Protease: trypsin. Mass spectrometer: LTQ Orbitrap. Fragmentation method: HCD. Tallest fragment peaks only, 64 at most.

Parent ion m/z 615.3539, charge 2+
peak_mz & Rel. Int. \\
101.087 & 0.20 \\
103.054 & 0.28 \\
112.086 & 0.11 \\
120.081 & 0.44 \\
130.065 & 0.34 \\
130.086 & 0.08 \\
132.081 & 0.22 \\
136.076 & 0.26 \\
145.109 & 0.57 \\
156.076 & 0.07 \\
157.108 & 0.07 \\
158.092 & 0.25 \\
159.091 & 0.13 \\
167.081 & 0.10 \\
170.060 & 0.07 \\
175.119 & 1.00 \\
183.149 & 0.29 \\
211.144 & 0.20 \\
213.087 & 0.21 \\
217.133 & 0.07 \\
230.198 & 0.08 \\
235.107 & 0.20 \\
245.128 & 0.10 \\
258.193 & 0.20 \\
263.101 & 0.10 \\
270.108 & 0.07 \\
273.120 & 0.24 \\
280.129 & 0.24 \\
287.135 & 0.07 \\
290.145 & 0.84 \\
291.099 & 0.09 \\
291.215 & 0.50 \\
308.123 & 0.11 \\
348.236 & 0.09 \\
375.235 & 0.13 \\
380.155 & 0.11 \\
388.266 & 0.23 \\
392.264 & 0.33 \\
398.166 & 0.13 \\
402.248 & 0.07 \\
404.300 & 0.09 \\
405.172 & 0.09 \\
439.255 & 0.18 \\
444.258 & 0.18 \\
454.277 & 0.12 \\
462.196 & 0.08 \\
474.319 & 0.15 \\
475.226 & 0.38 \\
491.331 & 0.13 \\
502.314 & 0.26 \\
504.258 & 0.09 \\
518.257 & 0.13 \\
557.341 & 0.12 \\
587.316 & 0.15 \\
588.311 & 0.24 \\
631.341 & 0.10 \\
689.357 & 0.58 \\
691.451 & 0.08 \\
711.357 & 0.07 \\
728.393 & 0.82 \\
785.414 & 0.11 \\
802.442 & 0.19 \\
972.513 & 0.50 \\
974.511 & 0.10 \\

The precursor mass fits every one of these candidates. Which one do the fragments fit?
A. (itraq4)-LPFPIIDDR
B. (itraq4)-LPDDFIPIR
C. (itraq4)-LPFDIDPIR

A - (itraq4)-LPFPIIDDR. Count of matched b and y ions: 9 for A, 3 for B and 5 for C.

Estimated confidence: almost certain
What each peak is:
mz,ion
175.119,y1
290.145,y2
405.172,y3
518.257,y4
631.341,y5
728.393,y6
972.513,y8
258.193,b1
502.314,b3
157.108,y1-H2O
158.092,y1-NH3
273.120,y2-NH3
230.198,a1
474.319,a3
439.255,internal PIID
112.086,imm(R-NH3)
120.081,imm(F)
145.109,tag ion